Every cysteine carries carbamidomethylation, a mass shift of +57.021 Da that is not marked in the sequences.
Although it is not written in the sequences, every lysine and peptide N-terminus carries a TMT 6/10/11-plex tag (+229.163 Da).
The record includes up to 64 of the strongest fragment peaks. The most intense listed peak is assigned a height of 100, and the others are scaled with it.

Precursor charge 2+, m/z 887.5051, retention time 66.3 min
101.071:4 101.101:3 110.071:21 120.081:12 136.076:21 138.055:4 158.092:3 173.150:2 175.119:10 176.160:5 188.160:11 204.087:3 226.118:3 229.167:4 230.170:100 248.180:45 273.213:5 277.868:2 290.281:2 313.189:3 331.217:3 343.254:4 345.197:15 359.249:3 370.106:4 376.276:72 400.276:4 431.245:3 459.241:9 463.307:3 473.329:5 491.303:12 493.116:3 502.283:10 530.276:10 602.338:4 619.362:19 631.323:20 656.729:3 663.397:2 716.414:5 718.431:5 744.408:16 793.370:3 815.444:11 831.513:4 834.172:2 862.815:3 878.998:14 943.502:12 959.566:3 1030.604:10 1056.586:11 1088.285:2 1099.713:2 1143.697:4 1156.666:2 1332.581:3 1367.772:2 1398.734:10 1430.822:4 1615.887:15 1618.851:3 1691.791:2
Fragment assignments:
230.170  intact tag
376.276  y1
631.323  b4
619.362  y3
744.408  b5
345.197  b1
878.998  precursor-NH3++
943.502  b7
491.303  y2
1056.586  b8
815.444  b6
1398.734  b11
530.276  b3
502.283  a3
1030.604  y7
459.241  b2
718.431  y4
716.414  a5
101.071  imm Q
831.513  y5
1143.697  y8
602.338  y3-NH3
959.566  y6
431.245  a2
359.249  y1-NH3
313.189  int LAQ
Shortlist:
1. DNATLAQLVQDK, 99%
PTMs: only the fixed ones; Calculated mass: 1773.0038 Da; Mass error: -4.6 ppm; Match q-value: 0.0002; Source protein: Syntaxin-binding protein 1 (STXBP1, A0A669DEZ3); Position in protein: 197-208; Residues the ladder does not order: none

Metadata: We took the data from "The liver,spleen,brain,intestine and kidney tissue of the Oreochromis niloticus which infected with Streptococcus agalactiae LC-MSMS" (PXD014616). The origin of the sample is Oreochromis niloticus niloticus. Sample details: fraction: 10. Proteolytic enzyme: trypsin. Fragmentation by HCD; spectra measured on Q Exactive.